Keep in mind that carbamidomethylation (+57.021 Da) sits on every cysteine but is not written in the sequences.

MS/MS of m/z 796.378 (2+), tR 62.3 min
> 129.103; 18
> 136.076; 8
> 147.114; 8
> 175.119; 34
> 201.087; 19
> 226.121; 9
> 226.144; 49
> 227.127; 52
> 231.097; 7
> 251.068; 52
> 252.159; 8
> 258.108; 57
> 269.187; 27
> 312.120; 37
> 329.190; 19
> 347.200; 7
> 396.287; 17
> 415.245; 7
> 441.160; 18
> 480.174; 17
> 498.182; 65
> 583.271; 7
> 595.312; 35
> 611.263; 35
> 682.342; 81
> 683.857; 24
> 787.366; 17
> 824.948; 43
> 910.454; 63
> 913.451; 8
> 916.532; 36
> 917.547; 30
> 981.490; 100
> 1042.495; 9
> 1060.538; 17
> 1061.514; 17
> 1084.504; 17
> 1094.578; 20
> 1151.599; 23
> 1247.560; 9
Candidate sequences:
1. [Gln->pyro-Glu]-QEAEGLALDSPWHR (99%)
Formula: C70H102N20O23; Matched intensity: 56%; Taxon: Homo sapiens; Neutral mass: 1590.741 Da; Order not fixed by the main ion series: Q1-A3, L8-D9, P11-H13
Annotation: 175.12: y1 | 201.09: internal-EA | 258.11: internal-AEG | 312.12: b3 | 441.16: b4 | 480.17: b5-H2O | 498.18: b5 | 583.27: a6 | 595.31: y4 | 611.26: b6 | 682.34: y5 | 787.37: precursor-H2O^2 | 910.45: y7 | 981.49: y8 | 1094.58: y9 | 1151.60: y10

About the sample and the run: The sample under study is from Homo sapiens. Experimental condition: strain: U2OS; treatment: untreated; time: 0 h; extract: His10-SUMO-2 conjugate purification (denaturing). Proteins were proteolysed with trypsin. For these spectra the fragmentation method was HCD.